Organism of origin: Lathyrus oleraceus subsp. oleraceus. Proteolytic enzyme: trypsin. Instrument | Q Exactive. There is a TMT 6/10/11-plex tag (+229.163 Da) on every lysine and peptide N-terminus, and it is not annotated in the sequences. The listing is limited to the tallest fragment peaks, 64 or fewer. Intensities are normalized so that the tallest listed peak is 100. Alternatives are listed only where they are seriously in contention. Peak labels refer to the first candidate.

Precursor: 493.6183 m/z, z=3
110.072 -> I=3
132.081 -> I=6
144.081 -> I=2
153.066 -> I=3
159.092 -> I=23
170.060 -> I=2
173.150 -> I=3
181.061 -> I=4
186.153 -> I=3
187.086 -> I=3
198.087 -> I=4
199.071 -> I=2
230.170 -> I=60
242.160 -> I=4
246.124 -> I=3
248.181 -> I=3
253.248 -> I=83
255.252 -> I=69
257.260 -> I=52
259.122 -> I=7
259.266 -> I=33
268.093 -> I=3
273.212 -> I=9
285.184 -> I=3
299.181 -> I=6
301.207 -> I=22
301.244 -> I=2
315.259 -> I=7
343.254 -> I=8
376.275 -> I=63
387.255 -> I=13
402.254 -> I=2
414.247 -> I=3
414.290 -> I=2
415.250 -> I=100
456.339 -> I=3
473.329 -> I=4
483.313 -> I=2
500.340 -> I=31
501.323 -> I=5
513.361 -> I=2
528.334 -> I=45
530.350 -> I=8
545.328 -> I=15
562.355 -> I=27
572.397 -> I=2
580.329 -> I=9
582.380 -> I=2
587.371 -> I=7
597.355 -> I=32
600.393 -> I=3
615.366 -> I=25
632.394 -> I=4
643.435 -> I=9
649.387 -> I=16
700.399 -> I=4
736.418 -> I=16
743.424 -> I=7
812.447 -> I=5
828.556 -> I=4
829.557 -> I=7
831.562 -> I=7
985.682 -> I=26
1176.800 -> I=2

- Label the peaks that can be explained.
  376.28 y1, 562.36 y2, 649.39 y3, 736.42 y4, 301.21 b1, 415.25 b2, 528.33 b3, 615.37 b4, 743.42 b5, 545.33 y2-NH3, 597.36 b4-H2O, 812.45 b6-H2O, 273.21 a1, 387.26 a2, 500.34 a3, 587.37 a4, 159.09 immonium W, 230.17 cleaved tag

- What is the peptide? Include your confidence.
  ANLSQSSWK (99%)

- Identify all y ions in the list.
  y1, y2, y3 and y4.

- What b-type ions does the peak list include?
  b1, b2, b3, b4 and b5.

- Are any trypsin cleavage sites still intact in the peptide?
  Missed cleavages: none.

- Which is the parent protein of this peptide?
  Protein LURP-one-related 15 (KIW84_060722, A0A9D5A5K7, Pisum sativum), residues 137 to 145.